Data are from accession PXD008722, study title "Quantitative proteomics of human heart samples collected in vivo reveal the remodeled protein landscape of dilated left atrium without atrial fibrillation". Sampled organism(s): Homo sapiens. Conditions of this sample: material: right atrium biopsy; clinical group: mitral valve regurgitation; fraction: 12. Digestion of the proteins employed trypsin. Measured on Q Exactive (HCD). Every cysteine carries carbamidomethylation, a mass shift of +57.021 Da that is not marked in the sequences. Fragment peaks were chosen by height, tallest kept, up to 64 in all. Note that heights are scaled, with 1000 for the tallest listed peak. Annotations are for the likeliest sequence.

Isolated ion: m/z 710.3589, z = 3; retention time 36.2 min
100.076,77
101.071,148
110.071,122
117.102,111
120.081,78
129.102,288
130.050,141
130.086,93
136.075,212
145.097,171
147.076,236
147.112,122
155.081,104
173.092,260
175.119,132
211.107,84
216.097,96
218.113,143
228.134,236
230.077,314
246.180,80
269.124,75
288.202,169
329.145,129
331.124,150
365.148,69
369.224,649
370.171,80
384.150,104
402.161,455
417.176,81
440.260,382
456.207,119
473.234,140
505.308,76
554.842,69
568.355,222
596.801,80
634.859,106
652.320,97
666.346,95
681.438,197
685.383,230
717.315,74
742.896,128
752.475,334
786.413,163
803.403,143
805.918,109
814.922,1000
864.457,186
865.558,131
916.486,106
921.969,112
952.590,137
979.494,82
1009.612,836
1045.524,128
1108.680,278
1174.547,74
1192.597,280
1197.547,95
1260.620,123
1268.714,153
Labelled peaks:
| m/z | ion |
|---|---|
| 814.922 | y_16^2 |
| 1009.612 | y_10 |
| 369.224 | y_3 |
| 402.161 | b_4 |
| 440.260 | y_4 |
| 752.475 | y_7 |
| 230.077 | internal ND |
| 1108.680 | y_11 |
| 173.092 | b_2 |
| 685.383 | y_13^2 |
| 568.355 | y_5 |
| 681.438 | y_6 |
| 864.457 | y_17^2 |
| 145.097 | a_2 |
| 786.413 | y_15^2 |
| 1268.714 | y_12 |
| 331.124 | internal TND |
| 952.590 | y_9 |
| 175.119 | y_1 |
| 865.558 | y_8 |
| 329.145 | internal NDV |
| 742.896 | y_14^2 |
| 921.969 | y_18^2 |
| 805.918 | y_16-H2O^2 |
| 634.859 | y_12^2 |
| 155.081 | b_2-H2O |
| 384.150 | b_4-H2O |
| 216.097 | internal TN |
| 505.308 | y_10^2 |
| 269.124 | b_3-H2O |
| 554.842 | y_11^2 |
Plausible peptides:
* ATNDVGSDTCVGSIALKAPPR (very strong, 99%)
Modified residues: only the fixed ones
Error: -1.6 ppm
Bonds covered: 18 of 20
Residues whose order the peaks leave open: A1-T2